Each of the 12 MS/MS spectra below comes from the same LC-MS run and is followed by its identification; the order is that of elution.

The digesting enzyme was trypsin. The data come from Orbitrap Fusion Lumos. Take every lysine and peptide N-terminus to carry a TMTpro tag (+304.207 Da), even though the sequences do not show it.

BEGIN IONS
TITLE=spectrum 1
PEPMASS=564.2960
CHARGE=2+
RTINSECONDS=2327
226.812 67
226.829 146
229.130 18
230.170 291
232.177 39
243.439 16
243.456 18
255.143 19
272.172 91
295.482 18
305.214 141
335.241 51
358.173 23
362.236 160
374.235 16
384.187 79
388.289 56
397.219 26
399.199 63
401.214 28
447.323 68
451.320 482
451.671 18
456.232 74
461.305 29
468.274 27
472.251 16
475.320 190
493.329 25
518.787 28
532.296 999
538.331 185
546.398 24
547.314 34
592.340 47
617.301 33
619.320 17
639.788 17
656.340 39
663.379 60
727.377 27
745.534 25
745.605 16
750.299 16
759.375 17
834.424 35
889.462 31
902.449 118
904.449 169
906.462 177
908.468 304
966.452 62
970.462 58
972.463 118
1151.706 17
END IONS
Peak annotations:
* 532.296 = precursor-CH4SO++
* 362.236 = b1+
* 305.214 = tag ion
* 384.187 = y3-NH3+
* 663.379 = b4-CH4SO+
* 592.340 = b3-CH4SO+
* 656.340 = b3+
* 401.214 = y3+
* 727.377 = b4+
* 619.320 = y5+
* 472.251 = y4+
Match: GM[+15.9949]FAPER
Confidence: strong, 90%
Intensity explained: 32%; Bonds covered: 4 of 6; Residues the ladder does not order: P5-R7

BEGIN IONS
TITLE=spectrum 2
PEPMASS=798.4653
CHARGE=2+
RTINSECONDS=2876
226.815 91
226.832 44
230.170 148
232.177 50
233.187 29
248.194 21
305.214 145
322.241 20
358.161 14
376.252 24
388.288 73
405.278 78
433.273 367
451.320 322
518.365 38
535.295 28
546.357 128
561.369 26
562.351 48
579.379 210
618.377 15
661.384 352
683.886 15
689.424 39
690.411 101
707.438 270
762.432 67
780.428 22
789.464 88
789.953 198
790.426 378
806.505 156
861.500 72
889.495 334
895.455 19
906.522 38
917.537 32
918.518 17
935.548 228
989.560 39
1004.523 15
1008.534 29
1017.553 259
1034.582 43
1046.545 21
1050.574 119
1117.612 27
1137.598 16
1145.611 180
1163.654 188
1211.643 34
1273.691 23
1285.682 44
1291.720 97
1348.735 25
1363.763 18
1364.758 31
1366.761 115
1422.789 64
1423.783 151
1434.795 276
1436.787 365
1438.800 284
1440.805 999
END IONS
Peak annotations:
* 790.426 = b4+
* 433.273 = b1+
* 661.384 = b3+
* 889.495 = b5+
* 451.320 = y1+
* 707.438 = y3+
* 1017.553 = b6+
* 935.548 = y5+
* 579.379 = y2+
* 789.953 = precursor-NH3++
* 1163.654 = y7+
* 1145.611 = b7+
* 806.505 = y4+
* 305.214 = tag ion
* 546.357 = b2+
* 1050.574 = y6+
* 690.411 = y3-NH3+
* 789.464 = precursor-H2O++
* 405.278 = a1+
* 861.500 = a5+
* 762.432 = a4+
* 562.351 = y2-NH3+
* 989.560 = a6+
* 689.424 = y3-H2O+
* 518.365 = a2+
* 917.537 = y5-H2O+
* 1117.612 = a7+
* 561.369 = y2-H2O+
* 918.518 = y5-NH3+
* 358.161 = int(LDE)
Match: QLDEVQQK
Confidence: very strong, 99%
Intensity explained: 58%; Bonds covered: 7 of 7; Residues the ladder does not order: none

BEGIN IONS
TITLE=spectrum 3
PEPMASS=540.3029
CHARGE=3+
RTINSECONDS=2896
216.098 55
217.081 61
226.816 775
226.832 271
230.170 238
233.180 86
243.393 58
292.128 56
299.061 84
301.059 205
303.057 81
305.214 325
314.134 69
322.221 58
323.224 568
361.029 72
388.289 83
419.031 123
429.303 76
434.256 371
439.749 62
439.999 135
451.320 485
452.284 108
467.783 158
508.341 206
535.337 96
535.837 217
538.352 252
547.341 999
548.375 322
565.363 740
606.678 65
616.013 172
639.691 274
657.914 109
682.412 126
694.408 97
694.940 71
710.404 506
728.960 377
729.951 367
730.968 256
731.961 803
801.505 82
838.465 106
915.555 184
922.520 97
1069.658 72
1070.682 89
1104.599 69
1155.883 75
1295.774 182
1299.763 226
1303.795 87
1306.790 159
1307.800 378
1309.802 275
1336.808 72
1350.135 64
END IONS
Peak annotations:
* 547.341 = b2+
* 565.363 = y3+
* 710.404 = b3+
* 451.320 = y1+
* 434.256 = b1+
* 305.214 = tag ion
* 508.341 = y2+
* 682.412 = a3+
* 838.465 = b4+
* 694.408 = y4+
Match: ELYQSEGGK
Confidence: very strong, 99%
Intensity explained: 31%; Bonds covered: 8 of 8; Residues the ladder does not order: none

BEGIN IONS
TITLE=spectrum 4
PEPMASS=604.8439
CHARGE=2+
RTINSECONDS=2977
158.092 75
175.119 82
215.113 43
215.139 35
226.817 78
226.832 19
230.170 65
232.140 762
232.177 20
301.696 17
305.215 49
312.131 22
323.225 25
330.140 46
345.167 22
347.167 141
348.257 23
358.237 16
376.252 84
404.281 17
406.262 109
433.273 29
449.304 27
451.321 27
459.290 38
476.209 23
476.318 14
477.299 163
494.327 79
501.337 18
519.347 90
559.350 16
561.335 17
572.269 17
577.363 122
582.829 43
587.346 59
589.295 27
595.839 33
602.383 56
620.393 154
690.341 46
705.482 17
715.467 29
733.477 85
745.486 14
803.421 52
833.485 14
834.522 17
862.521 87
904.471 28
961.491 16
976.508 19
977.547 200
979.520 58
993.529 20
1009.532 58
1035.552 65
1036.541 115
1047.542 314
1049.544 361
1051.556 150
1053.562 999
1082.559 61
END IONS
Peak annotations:
* 232.140 = y2+
* 977.547 = b6+
* 620.393 = b3+
* 347.167 = y3+
* 406.262 = b1+
* 519.347 = b2+
* 862.521 = b5+
* 733.477 = b4+
* 175.119 = y1+
* 158.092 = y1-NH3+
* 602.383 = b3-H2O+
* 803.421 = y7+
* 305.215 = tag ion
* 330.140 = y3-NH3+
* 690.341 = y6+
* 215.113 = y2-NH3+
* 595.839 = precursor-H2O++
* 715.467 = b4-H2O+
* 589.295 = y5+
* 476.209 = y4+
* 501.337 = b2-H2O+
* 834.522 = a5+
* 705.482 = a4+
* 572.269 = y5-NH3+
Match: TITLEDGR
Confidence: very strong, 99%
Intensity explained: 40%; Bonds covered: 7 of 7; Residues the ladder does not order: none

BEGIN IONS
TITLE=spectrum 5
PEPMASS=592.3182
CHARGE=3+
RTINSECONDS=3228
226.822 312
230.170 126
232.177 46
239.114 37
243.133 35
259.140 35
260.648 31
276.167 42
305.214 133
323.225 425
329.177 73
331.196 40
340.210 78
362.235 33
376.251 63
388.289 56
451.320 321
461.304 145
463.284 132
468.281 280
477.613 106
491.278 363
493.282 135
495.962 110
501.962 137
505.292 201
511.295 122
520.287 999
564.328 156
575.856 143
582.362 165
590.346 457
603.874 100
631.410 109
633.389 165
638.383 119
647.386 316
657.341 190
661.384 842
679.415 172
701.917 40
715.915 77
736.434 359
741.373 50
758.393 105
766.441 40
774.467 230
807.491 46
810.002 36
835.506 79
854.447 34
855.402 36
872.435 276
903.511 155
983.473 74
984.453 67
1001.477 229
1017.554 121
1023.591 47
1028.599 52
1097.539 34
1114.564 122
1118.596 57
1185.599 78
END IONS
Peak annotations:
* 520.287 = y4+
* 661.384 = b4+
* 590.346 = b3+
* 491.278 = b2+
* 872.435 = y7+
* 774.467 = b5+
* 1001.477 = y8+
* 657.341 = y5+
* 633.389 = a4+
* 903.511 = b6+
* 305.214 = tag ion
* 463.284 = a2+
* 1114.564 = y9+
* 1017.554 = b7+
* 758.393 = y6+
* 1185.599 = y10+
* 983.473 = y8-H2O+
* 329.177 = y5++
* 984.453 = y8-NH3+
* 1118.596 = b8+
* 741.373 = y6-NH3+
* 276.167 = y2+
* 239.114 = int(TH)
* 855.402 = y7-NH3+
* 259.140 = y2-NH3+
* 243.133 = int(LE)
* 1097.539 = y9-NH3+
* 362.235 = b1+
* 260.648 = y4++
Match: GEVALENTHPFTR
Confidence: very strong, 99%
Intensity explained: 52%; Bonds covered: 10 of 12; Residues the ladder does not order: P10-F11, T12-R13

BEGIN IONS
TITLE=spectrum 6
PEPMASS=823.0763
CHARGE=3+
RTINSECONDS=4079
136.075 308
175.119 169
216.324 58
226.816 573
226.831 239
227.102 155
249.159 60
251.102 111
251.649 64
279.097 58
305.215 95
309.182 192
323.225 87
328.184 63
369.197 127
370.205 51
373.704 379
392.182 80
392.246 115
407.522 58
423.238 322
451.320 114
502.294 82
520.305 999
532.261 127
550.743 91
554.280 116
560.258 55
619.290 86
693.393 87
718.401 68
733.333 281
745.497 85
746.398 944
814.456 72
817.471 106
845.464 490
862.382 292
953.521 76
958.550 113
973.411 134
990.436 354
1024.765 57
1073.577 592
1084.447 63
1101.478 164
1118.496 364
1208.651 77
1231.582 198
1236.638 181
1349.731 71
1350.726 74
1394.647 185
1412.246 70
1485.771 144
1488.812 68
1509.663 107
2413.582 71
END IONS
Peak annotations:
* 520.305 = b2+
* 746.398 = b4+
* 1073.577 = b7+
* 845.464 = b5+
* 1118.496 = y9+
* 990.436 = y8+
* 136.075 = imm Y
* 862.382 = y7+
* 733.333 = y6+
* 1231.582 = y10+
* 1394.647 = y11+
* 1236.638 = b8+
* 175.119 = y1+
* 1101.478 = y9-NH3+
* 227.102 = int(PE)
* 973.411 = y8-NH3+
* 369.197 = y3+
* 532.261 = y4+
* 554.280 = int(PEVLD)
* 392.246 = b1+
* 958.550 = b6+
* 251.102 = int(SY)
* 1509.663 = y12+
* 817.471 = a5+
* 305.215 = tag ion
* 550.743 = y9-H2O++
* 619.290 = y5+
* 502.294 = b2-H2O+
* 392.182 = int(LDY)
* 1208.651 = a8+
* 1350.726 = b9+ isotope
* 1349.731 = b9+
* 718.401 = a4+
* 328.184 = int(VLD)
* 279.097 = int(DY)
* 370.205 = int(LQQ)
Match: SQPEVLDYLQQENSYGHR
Confidence: very strong, 99%
Intensity explained: 72%; Bonds covered: 15 of 17; Residues the ladder does not order: P3-E4, G16-H17

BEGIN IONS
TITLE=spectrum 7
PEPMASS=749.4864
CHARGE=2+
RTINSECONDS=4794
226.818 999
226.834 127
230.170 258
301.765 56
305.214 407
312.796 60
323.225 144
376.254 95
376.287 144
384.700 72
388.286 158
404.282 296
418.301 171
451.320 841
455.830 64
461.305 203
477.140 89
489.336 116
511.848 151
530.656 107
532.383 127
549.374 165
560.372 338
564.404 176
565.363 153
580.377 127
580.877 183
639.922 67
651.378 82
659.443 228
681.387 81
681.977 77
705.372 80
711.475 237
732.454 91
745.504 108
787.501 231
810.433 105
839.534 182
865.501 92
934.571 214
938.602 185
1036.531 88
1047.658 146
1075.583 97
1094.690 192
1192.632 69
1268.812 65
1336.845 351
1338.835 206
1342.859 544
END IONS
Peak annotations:
* 451.320 = y1+
* 305.214 = tag ion
* 560.372 = b3+
* 404.282 = b1+
* 711.475 = y3+
* 787.501 = b5+
* 659.443 = b4+
* 934.571 = b6+
* 461.305 = b2+
* 1094.690 = y7+
* 938.602 = y5+
* 839.534 = y4+
* 564.404 = y2+
* 1047.658 = b7+
* 376.287 = a1+
* 532.383 = a3+
Match: VGVVQFIK
Confidence: very strong, 99%
Intensity explained: 43%; Bonds covered: 7 of 7; Residues the ladder does not order: none

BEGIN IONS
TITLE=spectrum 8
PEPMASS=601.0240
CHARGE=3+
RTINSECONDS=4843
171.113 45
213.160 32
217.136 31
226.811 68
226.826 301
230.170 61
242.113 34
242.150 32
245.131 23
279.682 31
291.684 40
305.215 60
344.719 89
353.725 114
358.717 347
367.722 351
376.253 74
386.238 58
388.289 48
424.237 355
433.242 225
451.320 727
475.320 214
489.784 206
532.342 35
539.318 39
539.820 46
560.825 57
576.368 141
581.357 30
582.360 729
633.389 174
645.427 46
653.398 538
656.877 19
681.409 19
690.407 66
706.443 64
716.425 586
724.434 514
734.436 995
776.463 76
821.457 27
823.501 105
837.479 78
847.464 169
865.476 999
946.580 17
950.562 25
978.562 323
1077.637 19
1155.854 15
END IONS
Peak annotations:
* 865.476 = b6+
* 734.436 = b5+
* 582.360 = y2+
* 451.320 = y1+
* 716.425 = b5-H2O+
* 653.398 = y3+
* 724.434 = y4+
* 978.562 = b7+
* 475.320 = b2+
* 633.389 = b4+
* 847.464 = b6-H2O+
* 576.368 = b3+
* 823.501 = y5+
* 837.479 = a6+
* 376.253 = b1+
* 706.443 = a5+
* 305.215 = tag ion
* 171.113 = int(VA)
* 291.684 = y2++
* 242.150 = int(VAA)
* 213.160 = int(LV)
* 217.136 = int(ML-CO)
* 950.562 = a7+
* 245.131 = int(ML)
* 1077.637 = b8+
Match: AVTGTMLVAAMK
Confidence: very strong, 99%
Intensity explained: 71%; Bonds covered: 11 of 11; Residues the ladder does not order: none

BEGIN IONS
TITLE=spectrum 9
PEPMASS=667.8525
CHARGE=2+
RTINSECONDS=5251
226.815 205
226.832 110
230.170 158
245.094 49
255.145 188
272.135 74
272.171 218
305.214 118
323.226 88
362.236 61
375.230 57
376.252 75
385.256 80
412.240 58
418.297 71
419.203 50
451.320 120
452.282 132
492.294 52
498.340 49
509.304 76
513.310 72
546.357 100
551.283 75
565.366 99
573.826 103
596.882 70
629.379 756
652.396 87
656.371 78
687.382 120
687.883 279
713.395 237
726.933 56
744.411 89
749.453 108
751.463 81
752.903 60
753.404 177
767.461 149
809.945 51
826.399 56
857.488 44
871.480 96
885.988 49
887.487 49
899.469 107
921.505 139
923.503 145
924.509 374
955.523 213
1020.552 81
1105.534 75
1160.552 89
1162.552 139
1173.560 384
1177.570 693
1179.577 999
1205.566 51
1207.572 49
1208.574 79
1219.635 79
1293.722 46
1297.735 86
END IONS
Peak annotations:
* 713.395 = b4+
* 305.214 = tag ion
* 899.469 = b5+
* 871.480 = a5+
* 656.371 = b3+
* 509.304 = b2+
* 272.135 = y2-NH3+
* 362.236 = b1+
* 826.399 = y6+
* 419.203 = y3-NH3+
Match: GFFGWFNR
Confidence: strong, 90%
Intensity explained: 11%; Bonds covered: 5 of 7; Residues the ladder does not order: F6-R8
Another precursor seems to contribute: MDKYIDMLIPR (3+, m/z 668.38): y2+ 272.171, y3+ 385.256, y4+ 498.340, b2+ 551.283, y5+ 629.379, y6+ 744.411, y7+ 857.488, y8+ 1020.552

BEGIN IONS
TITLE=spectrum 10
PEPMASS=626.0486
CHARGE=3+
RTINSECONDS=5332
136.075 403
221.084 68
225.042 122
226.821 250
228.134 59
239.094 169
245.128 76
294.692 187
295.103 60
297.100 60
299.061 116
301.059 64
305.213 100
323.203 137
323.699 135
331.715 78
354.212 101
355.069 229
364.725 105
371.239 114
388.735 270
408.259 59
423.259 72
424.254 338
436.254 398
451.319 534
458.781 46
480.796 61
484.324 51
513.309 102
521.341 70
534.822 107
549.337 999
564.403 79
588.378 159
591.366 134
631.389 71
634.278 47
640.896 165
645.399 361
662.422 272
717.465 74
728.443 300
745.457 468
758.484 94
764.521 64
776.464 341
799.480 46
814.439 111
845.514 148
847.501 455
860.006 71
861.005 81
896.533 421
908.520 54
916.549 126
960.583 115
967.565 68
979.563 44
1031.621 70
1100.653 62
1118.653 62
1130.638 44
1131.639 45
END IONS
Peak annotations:
* 549.337 = b2+
* 451.319 = y1+
* 847.501 = b5+
* 436.254 = b1+
* 645.399 = y3+
* 776.464 = b4+
* 662.422 = b3+
* 294.692 = y2++
* 588.378 = y2+
* 845.514 = y5+
* 323.203 = y3++
* 916.549 = y6+
* 960.583 = b6+
* 305.213 = tag ion
* 758.484 = y4+
* 423.259 = y5++
* 521.341 = a2+
* 1031.621 = b7+
* 1118.653 = b8+
* 408.259 = a1+
* 228.134 = int(LN)
* 458.781 = y6++
Match: MLLNALASLGHK
Confidence: very strong, 99%
Intensity explained: 47%; Bonds covered: 11 of 11; Residues the ladder does not order: none

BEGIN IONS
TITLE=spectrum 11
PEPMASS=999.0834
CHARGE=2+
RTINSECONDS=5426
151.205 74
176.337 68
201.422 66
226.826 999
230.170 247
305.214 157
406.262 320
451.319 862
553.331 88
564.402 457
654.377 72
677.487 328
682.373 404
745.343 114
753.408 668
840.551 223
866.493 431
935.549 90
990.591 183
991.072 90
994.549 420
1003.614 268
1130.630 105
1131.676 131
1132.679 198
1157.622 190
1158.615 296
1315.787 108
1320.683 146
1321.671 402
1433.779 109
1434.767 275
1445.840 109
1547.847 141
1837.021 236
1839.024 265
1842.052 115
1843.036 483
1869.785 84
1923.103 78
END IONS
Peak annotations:
* 451.319 = y1+
* 753.408 = b4+
* 564.402 = y2+
* 866.493 = b5+
* 994.549 = b6+
* 682.373 = b3+
* 677.487 = y3+
* 406.262 = b1+
* 1003.614 = y5+
* 840.551 = y4+
* 1157.622 = b7+
* 305.214 = tag ion
* 1320.683 = b8+
* 1131.676 = y6+
* 1315.787 = y8+
* 553.331 = b2+
* 654.377 = a3+
Match: TFEAIQYYLLK
Confidence: very strong, 99%
Intensity explained: 52%; Bonds covered: 10 of 10; Residues the ladder does not order: none

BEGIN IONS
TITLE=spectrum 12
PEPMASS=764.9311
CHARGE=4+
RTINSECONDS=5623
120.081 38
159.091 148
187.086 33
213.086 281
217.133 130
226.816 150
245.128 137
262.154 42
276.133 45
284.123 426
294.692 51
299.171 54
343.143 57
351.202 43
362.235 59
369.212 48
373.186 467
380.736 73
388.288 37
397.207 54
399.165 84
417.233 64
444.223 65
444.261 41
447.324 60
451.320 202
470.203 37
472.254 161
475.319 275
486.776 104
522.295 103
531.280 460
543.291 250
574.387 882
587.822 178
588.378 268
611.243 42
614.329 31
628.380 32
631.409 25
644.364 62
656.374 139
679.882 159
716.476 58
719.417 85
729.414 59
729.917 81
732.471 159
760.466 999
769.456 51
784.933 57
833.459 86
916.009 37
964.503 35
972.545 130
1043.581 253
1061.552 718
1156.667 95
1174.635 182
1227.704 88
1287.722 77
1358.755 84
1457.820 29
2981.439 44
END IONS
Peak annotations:
* 760.466 = b4+
* 574.387 = b3+
* 1061.552 = y6+
* 373.186 = int(PFQ)
* 531.280 = y6++
* 284.123 = int(PDA)
* 213.086 = int(PD)
* 475.319 = b2+
* 588.378 = y2+
* 1043.581 = b7+
* 543.291 = int(PFQVA)
* 451.320 = y1+
* 1174.635 = y7+
* 587.822 = y7++
* 472.254 = int(PFQV)
* 732.471 = a4+
* 679.882 = y9++
* 159.091 = imm W
* 656.374 = int(PFQVAI)
* 245.128 = int(PF)
* 217.133 = int(PF-CO)
* 972.545 = b6+
* 1156.667 = b8+
* 1227.704 = b9+
* 833.459 = y4+
* 719.417 = y3+
* 399.165 = int(WPD)
* 1358.755 = y9+
* 729.917 = y10++ isotope
* 1287.722 = y8+
* 444.223 = int(APFQ)
* 417.233 = y4++
* 644.364 = y8++
* 447.324 = a2+
* 362.235 = b1+
* 729.414 = y10++
* 343.143 = int(PMN)
* 784.933 = y11-NH3++
* 299.171 = int(QVA)
* 397.207 = int(PDAI)
* 294.692 = y2++
* 276.133 = int(FQ)
* 611.243 = int(PMNMH)
* 120.081 = imm F
* 470.203 = int(WPDA)
* 964.503 = y5+
* 1457.820 = y10+
Match: GIVWPDAIAPFQVAILPMNMHK
Confidence: very strong, 99%
Intensity explained: 90%; Bonds covered: 18 of 21; Residues the ladder does not order: P5-D6, P10-Q12